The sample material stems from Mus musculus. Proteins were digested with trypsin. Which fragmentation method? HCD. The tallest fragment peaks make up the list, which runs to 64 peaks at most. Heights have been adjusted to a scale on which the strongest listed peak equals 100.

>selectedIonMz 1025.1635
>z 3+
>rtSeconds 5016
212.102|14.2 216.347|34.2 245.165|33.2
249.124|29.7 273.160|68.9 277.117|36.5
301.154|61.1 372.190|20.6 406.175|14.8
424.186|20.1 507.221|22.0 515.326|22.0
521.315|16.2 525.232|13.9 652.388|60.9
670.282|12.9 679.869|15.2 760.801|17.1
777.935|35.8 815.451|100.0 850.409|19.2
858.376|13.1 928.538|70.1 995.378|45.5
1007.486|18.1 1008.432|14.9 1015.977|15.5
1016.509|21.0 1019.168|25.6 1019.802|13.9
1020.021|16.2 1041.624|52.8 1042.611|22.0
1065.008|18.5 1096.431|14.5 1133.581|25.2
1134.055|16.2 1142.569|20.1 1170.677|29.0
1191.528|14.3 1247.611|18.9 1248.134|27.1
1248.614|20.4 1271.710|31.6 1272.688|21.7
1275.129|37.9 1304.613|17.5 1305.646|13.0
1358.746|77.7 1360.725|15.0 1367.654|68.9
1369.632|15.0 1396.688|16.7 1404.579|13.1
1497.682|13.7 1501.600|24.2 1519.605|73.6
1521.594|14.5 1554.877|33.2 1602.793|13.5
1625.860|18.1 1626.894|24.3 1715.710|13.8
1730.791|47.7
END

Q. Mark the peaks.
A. a_2 (249.124), b_2 (277.117), b_3-H2O (406.175), b_3 (424.186), b_4-H2O (507.221), y_4 (515.326), y_8^2 (521.315), b_4 (525.232), y_5 (652.388), y_11^2 (679.869), y_13^2 (777.935), y_6 (815.451), b_14^2 (858.376), y_7 (928.538), b_17-NH3^2 (1008.432), precursor-H2O^3 (1019.168), y_8 (1041.624), y_19^2 (1133.581), y_9 (1170.677), y_10 (1271.710), y_21^2 (1275.129), y_11 (1358.746), b_11 (1404.579), b_12-H2O (1501.600), b_12 (1519.605), y_13 (1554.877), b_14 (1715.710)

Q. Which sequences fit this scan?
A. EFFTPWHDSQEDPVSTELIYHQVLR (99%)

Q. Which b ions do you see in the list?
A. b2, b3, b4, b11, b12 and b14.

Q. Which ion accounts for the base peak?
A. It is y_6 at m/z 815.451: the last 6 residues (YHQVLR), charge 1+.

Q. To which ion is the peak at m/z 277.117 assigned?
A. You are looking at b_2 at m/z 277.117, which corresponds to the first 2 residues (EF), charge 1+.

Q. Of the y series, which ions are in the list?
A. y4, y5, y6, y7, y8, y9, y10, y11, y13, y19 and y21.